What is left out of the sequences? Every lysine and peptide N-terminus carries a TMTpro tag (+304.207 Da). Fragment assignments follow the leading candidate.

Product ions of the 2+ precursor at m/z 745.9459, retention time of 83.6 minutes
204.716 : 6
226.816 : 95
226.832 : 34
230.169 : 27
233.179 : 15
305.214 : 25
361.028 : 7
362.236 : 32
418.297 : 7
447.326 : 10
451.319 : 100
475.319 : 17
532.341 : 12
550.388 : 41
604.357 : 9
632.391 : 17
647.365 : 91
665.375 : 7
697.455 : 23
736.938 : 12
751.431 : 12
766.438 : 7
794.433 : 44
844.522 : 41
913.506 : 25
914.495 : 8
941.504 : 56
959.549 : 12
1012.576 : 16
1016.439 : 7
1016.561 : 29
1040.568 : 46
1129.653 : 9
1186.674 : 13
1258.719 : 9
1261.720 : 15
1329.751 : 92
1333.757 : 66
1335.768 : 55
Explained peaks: y1 +K at 451.32 | y2 +V at 550.39 | y3 +F at 697.46 | y4 +F at 844.52 | y5 +D at 959.55 | y6 +G at 1016.56 | y7 +L at 1129.65 | b1 +G at 362.24 | b2 +L at 475.32 | b3 +G at 532.34 | b4 +D at 647.37 | b5 +F at 794.43 | b6 +F at 941.50 | b7 +V at 1040.57 | a2 at 447.33 | a5 at 766.44 | a6 at 913.51 | a7 at 1012.58 | precursor-H2O^2 at 736.94 | whole tag at 305.21
First choice: GLGDFFVK
ID confidence: confident, 99%
Modified residues: only the fixed ones; Chemical formula: C59[13C]14H113N11[15N]4O17; Calculated mass: 1489.8790 Da; Share of listed intensity explained: 56%; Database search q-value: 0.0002; Source protein: ADP-heptose:LPS heptosyltransferase II (rfaF, Q6MMW9); Organism: Bdellovibrio bacteriovorus; Observed mass: 1489.877 Da; Residues the ladder does not order: none

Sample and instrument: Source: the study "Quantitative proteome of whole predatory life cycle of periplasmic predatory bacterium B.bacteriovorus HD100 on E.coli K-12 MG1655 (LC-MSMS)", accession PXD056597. Organism: Bdellovibrio bacteriovorus HD100. Recorded for this sample: strain: HD100 and K-12 MG1655; material: cell pellet; genotype: wild type; medium: Ca/HEPES buffer. Digest: trypsin. Spectrometer: Orbitrap Fusion Lumos.